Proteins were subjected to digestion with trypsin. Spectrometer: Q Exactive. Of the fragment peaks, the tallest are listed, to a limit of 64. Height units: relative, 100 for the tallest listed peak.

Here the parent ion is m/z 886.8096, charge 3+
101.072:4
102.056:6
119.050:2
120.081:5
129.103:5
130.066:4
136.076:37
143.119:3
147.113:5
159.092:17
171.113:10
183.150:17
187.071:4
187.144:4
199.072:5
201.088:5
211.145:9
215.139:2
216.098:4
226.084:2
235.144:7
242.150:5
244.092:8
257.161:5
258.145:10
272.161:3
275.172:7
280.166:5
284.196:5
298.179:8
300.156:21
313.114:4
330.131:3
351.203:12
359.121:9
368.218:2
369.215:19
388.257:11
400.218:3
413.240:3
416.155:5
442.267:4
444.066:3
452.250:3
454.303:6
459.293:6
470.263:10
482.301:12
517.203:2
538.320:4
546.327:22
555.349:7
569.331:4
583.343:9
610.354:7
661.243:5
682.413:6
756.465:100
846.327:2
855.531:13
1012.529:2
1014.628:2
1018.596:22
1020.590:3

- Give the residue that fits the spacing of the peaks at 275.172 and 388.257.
  Gap of 113.085 observed, consistent with residue mass 113.084 for leucine or isoleucine (L/I).

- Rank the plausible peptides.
  1) LGELGLVAEEWGGDTIYVPISALQK | confident

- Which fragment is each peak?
  756.465 (y7); 136.076 (imm(Y)); 546.327 (y5); 1018.596 (y9); 300.156 (b3); 369.215 (internal PISA); 183.150 (internal PI-CO); 159.092 (imm(W)); 855.531 (y8); 482.301 (internal PISAL); 388.257 (y3); 171.113 (b2); 258.145 (y2-NH3); 470.263 (b5); 211.145 (internal PI); 583.343 (b6); 298.179 (internal PIS); 275.172 (y2); 555.349 (a6); 610.354 (internal PISALQ); 682.413 (b7); 459.293 (y4); 102.056 (imm(E)); 257.161 (y2-H2O); 147.113 (y1); 242.150 (internal LQ); 201.088 (internal AE); 280.166 (internal PIS-H2O); 284.196 (internal LGL); 129.103 (y1-H2O); 416.155 (internal WGGD); 187.144 (internal TI-CO); 442.267 (y4-NH3); 187.071 (internal GE); 101.072 (imm(Q)); 272.161 (a3); 143.119 (a2); 413.240 (b4); 452.250 (b5-H2O); 330.131 (internal AEE); 400.218 (internal SALQ); 215.139 (internal TI)

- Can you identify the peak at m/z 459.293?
  Peak at m/z 459.293, assigned y4: the last 4 residues (ALQK), charge 1+.

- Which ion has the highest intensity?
  You are looking at y7 at m/z 756.465, which corresponds to the last 7 residues (PISALQK), charge 1+.

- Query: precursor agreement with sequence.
  The calculated m/z equals 886.8057; accordingly, the error equals +4.4 ppm.

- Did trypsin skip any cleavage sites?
  No missed cleavages.